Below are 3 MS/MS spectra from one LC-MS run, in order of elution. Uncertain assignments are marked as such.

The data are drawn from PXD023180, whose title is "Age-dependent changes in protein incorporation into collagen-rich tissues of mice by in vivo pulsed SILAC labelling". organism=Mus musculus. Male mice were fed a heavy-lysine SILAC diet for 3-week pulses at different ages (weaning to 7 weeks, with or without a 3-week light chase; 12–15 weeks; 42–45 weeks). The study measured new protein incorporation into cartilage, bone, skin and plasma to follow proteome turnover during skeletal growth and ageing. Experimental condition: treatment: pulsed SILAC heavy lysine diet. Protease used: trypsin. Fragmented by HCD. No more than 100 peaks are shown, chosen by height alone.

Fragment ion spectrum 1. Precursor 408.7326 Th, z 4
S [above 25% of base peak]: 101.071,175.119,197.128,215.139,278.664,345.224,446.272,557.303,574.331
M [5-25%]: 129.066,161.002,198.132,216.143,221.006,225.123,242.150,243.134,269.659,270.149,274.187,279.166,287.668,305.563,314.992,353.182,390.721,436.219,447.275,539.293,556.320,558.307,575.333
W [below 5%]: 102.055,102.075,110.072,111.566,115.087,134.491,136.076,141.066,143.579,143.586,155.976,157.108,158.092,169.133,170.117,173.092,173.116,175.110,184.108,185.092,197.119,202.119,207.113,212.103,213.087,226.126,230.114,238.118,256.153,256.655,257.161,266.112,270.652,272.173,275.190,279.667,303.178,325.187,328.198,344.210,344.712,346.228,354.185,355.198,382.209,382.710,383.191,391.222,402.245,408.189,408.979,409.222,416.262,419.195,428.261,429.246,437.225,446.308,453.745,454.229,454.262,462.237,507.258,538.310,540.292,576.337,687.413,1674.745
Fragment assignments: none
Proposed sequence: not identified

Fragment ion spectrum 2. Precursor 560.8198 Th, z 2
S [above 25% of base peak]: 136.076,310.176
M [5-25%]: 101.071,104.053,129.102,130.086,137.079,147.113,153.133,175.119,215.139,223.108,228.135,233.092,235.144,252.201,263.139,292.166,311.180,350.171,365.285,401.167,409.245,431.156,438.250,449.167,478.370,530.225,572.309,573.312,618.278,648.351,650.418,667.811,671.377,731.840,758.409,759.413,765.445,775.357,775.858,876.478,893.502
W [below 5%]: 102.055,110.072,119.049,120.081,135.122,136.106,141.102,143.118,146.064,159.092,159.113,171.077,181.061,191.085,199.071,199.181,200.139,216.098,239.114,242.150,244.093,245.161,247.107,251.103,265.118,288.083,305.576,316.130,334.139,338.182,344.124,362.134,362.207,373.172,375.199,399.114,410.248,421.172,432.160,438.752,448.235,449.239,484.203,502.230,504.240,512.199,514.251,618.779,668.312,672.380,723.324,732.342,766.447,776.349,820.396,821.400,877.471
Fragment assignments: {"153.133": "y1", "252.201": "y2", "365.285": "y3", "478.370": "y4", "650.418": "y6", "765.445": "y7", "893.502": "y8", "228.135": "b3", "135.122": "y1-H2O", "136.106": "y1-NH3", "876.478": "y8-NH3", "438.250": "y8-H2O^2+", "338.182": "b4-H2O", "200.139": "a3", "101.071": "imm(Q)", "438.752": "y8-H2O^2+ 13C", "766.447": "y7 13C", "877.471": "y8-NH3 13C"}
Proposed sequence: GGIQDGDIIVK(+6) [90%]
Calculated mass: 1119.6231 Da
Source protein: Serine protease HTRA3 (Htra3, Q9D236)

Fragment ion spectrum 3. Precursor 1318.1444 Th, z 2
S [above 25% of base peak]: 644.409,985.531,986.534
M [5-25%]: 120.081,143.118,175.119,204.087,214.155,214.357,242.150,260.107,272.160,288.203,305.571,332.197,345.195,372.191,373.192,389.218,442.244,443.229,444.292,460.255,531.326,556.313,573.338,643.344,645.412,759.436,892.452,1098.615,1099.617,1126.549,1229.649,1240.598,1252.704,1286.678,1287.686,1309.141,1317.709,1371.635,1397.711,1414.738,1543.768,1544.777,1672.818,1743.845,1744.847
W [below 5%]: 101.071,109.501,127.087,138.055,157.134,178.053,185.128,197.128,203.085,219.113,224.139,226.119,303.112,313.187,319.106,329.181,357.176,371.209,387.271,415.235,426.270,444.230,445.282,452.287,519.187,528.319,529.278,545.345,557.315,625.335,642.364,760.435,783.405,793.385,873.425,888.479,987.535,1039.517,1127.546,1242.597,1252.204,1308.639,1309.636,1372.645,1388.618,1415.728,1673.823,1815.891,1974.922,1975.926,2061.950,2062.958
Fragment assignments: {"175.119": "y1", "288.203": "y2", "387.271": "y3", "444.292": "y4", "531.326": "y5", "644.409": "y6", "759.436": "y7", "888.479": "y8", "985.531": "y9", "1098.615": "y10", "1229.649": "y11", "1286.678": "y12", "1414.738": "y13", "1543.768": "y14", "1672.818": "y15", "1743.845": "y16", "1974.922": "y18", "2061.950": "y19", "242.150": "b2", "389.218": "b3", "460.255": "b4", "573.338": "b5", "1397.711": "y13-NH3", "224.139": "b2-H2O", "371.209": "b3-H2O", "372.191": "b3-NH3", "442.244": "b4-H2O", "443.229": "b4-NH3", "556.313": "b5-NH3", "642.364": "b6-H2O", "643.344": "b6-NH3", "873.425": "b8-H2O", "1388.618": "b13-NH3", "101.071": "a1", "214.155": "a2", "545.345": "a5", "1308.639": "parent-H2O^2+", "1309.141": "parent-NH3^2+", "157.134": "int. AL-CO", "185.128": "int. AL", "219.113": "int. FA", "272.160": "int. ALS", "303.112": "int. C(cam)AA", "319.106": "int. SC(cam)A", "332.197": "int. LFA", "445.282": "int. LFAL", "120.081": "imm(F)", "373.192": "b3-NH3 13C", "444.230": "b4-NH3 13C", "557.315": "b5-NH3 13C", "645.412": "y6 13C", "760.435": "y7 13C", "986.534": "y9 13C", "987.535": "y9 13C2", "1099.617": "y10 13C", "1287.686": "y12 13C", "1309.636": "parent-NH3^2+ 13C", "1415.728": "y13 13C", "1544.777": "y14 13C", "1673.823": "y15 13C", "1744.847": "y16 13C", "1975.926": "y18 13C", "2062.958": "y19 13C"}
Proposed sequence: QLFALSC(cam)AAEEQGMLPEDLSGVIR isolated at M+1 [90%]
Calculated mass: 2633.2829 Da
Source protein: Guanine nucleotide-binding protein G(i) subunit alpha-2 (Gnai2, P08752)